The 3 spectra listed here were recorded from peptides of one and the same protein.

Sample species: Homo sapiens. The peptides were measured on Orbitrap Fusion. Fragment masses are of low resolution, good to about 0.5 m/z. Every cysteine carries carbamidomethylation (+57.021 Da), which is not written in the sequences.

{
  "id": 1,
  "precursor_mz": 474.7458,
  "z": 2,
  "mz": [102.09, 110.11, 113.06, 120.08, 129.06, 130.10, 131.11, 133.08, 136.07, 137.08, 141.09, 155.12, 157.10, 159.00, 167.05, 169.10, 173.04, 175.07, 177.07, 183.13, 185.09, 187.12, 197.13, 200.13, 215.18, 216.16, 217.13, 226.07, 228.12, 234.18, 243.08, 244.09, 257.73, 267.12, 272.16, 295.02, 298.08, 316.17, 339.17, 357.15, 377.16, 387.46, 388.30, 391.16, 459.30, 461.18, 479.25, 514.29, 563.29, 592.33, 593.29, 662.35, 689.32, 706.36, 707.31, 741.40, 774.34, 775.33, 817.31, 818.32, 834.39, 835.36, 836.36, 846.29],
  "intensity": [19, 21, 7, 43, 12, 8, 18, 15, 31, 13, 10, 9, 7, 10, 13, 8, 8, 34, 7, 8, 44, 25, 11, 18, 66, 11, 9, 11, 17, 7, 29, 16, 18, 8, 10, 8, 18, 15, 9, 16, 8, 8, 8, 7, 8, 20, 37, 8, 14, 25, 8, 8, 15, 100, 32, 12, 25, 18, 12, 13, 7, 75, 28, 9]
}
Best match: IENIYMR(+10)
Assignment confidence: firm, 99%
Peak annotations: 185.09 [y1], 316.17 [y2], 479.25 [y3], 592.33 [y4], 706.36 [y5], 835.36 [y6], 243.08 [b2], 357.15 [b3], 167.05 [y1-H2O], 298.08 [y2-H2O], 461.18 [y3-H2O], 689.32 [y5-NH3], 818.32 [y6-NH3], 339.17 [b3-H2O], 215.18 [a2], 136.07 [imm. Y], 593.29 [y4 isotope], 707.31 [y5 isotope], 836.36 [y6 isotope]

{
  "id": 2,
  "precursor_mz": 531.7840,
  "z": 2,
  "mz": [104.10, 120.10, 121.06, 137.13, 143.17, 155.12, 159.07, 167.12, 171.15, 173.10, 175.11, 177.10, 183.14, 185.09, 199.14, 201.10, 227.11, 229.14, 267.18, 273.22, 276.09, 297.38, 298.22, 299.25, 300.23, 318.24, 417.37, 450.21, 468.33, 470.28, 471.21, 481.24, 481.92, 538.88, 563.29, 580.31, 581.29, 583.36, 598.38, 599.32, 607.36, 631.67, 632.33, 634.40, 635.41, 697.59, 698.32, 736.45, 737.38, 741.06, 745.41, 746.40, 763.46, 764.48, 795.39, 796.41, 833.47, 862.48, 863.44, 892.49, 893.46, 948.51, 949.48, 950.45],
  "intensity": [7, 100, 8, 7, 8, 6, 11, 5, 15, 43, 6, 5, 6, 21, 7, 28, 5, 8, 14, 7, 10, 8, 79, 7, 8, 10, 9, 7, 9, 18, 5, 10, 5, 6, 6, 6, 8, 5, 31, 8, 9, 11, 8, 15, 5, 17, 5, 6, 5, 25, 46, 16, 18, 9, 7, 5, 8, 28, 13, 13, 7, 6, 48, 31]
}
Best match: IGFFQGDIR(+10)
Assignment confidence: firm, 99%
Peak annotations: 185.09 [y1], 298.22 [y2], 470.28 [y4], 598.38 [y5], 745.41 [y6], 892.49 [y7], 949.48 [y8], 171.15 [b2], 318.24 [b3], 167.12 [y1-H2O], 580.31 [y5-H2O], 581.29 [y5-NH3], 300.23 [b3-H2O], 632.33 [b6-H2O], 143.17 [a2], 120.10 [imm. F], 471.21 [y4 isotope], 599.32 [y5 isotope], 746.40 [y6 isotope], 893.46 [y7 isotope], 950.45 [y8 isotope]

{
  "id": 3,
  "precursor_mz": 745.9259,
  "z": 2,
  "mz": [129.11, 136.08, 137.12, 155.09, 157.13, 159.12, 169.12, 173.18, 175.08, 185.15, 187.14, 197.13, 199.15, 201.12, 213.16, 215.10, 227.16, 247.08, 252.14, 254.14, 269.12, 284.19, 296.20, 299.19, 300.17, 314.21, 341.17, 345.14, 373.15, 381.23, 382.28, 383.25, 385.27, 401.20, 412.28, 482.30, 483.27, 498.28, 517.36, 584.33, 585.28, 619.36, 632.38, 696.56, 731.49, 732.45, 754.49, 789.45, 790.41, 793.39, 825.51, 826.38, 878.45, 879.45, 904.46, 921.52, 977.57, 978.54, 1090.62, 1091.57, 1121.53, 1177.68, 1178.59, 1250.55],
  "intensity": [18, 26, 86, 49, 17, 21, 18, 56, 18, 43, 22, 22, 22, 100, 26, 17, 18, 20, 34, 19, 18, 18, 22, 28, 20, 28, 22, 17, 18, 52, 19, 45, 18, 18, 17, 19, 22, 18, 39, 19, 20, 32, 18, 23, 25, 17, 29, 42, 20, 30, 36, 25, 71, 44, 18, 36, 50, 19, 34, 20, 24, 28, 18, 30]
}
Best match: AELSLVFVDK(+8)PEK(+8)
Assignment confidence: firm, 99%
Peak annotations: 155.09 [y1], 284.19 [y2], 381.23 [y3], 517.36 [y4], 632.38 [y5], 731.49 [y6], 878.45 [y7], 977.57 [y8], 1090.62 [y9], 1177.68 [y10], 201.12 [b2], 314.21 [b3], 401.20 [b4], 137.12 [y1-H2O], 296.20 [b3-H2O], 383.25 [b4-H2O], 173.18 [a2], 373.15 [a4], 382.28 [y3 isotope], 879.45 [y7 isotope], 978.54 [y8 isotope], 1091.57 [y9 isotope], 1178.59 [y10 isotope]

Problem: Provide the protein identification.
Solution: Long-chain-fatty-acid--CoA ligase 1 (ACSL1, P33121).

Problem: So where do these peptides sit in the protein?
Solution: AELSLVFVDKPEK (193-205), IGFFQGDIR (341-349), IENIYMR (573-579).

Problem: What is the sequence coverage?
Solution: Residues covered: 29; residues in the protein: 698; coverage: 4%.